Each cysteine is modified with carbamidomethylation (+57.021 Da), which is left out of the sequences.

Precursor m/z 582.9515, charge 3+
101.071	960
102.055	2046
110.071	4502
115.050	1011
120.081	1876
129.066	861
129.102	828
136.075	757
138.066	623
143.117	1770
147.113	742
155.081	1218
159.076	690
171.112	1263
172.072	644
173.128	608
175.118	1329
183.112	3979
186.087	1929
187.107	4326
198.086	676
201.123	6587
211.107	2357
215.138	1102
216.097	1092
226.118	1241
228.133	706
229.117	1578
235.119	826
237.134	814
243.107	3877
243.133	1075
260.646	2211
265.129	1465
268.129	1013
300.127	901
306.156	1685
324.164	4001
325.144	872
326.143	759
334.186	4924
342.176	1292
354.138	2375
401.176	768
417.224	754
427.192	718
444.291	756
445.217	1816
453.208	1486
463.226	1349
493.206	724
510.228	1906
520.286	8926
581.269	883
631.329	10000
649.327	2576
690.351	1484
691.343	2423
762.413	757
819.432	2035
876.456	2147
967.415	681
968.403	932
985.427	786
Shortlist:
1. EVGGQGAGNTGGLEPVHPA | 0.90
Modified residues: none
Formula: C73H115N23O27
Theoretical neutral mass: 1745.8333 Da
Intensity explained: 68%
Bonds covered: 8 of 18
Organism: Homo sapiens
Order not shown by the fragments: E1-V2, G3-T10, P15-V16, P18-A19
Annotated peaks: 187.107 (y2+), 324.164 (y3+), 520.286 (y5+), 260.646 (y5++), 649.327 (y6+), 762.413 (y7+), 819.432 (y8+), 876.456 (y9+), 229.117 (b2+), 985.427 (b12+), 306.156 (y3-H2O+), 211.107 (b2-H2O+), 268.129 (b3-H2O+), 453.208 (b5-H2O+), 510.228 (b6-H2O+), 581.269 (b7-H2O+), 967.415 (b12-H2O+), 968.403 (b12-NH3+), 102.055 (a1+), 201.123 (a2+), 115.050 (int. GG), 129.066 (int. GA), 143.117 (int. GL-CO), 159.076 (int. TG), 171.112 (int. GL), 172.072 (int. GN), 186.087 (int. GQ), 198.086 (int. NT-H2O), 215.138 (int. LE-CO), 216.097 (int. NT), 228.133 (int. GGL), 235.119 (int. HP), 237.134 (int. VH), 243.107 (int. GGQ), 243.133 (int. LE), 300.127 (int. GGQG), 334.186 (int. PVH), 342.176 (int. VGGQ), 463.226 (int. EPVH), 101.071 (imm. Q), 110.071 (imm. H)

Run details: Origin (species): Homo sapiens. The sample: material: colorectal tissue, microdissected cells (FFPE); clinical group: cancer. Ion dissociation was performed by HCD.